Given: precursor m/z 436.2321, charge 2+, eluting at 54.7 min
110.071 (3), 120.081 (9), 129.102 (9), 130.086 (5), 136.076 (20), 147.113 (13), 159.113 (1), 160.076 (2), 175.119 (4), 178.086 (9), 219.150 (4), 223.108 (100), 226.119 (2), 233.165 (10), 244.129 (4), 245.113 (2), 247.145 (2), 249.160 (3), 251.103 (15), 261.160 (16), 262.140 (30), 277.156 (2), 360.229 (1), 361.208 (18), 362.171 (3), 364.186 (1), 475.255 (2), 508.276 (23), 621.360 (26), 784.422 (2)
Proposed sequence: SYLFVDK (prob. 99%)
Modifications: none | Formula: C42H62N8O12 | Precursor error: +1.1 ppm | Intensity explained: 94% | Backbone bonds with an ion: 6 of 6 | Neutral mass: 870.450 Da | Order not shown by the fragments: none
Peak labels:
223.108,a2
262.140,y2
621.360,y5
508.276,y4
136.076,imm(Y)
361.208,y3
261.160,LF internal
251.103,b2
147.113,y1
233.165,LF-CO internal
120.081,imm(F)
129.102,y1-H2O
130.086,y1-NH3
219.150,FV-CO internal
244.129,y2-H2O
362.171,FVD internal
249.160,YL-CO internal
475.255,LFVD internal
247.145,FV internal
784.422,y6
277.156,YL internal
245.113,y2-NH3
364.186,b3
360.229,LFV internal

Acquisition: Protease used: trypsin. Instrument and fragmentation method: Orbitrap Exploris 480, HCD.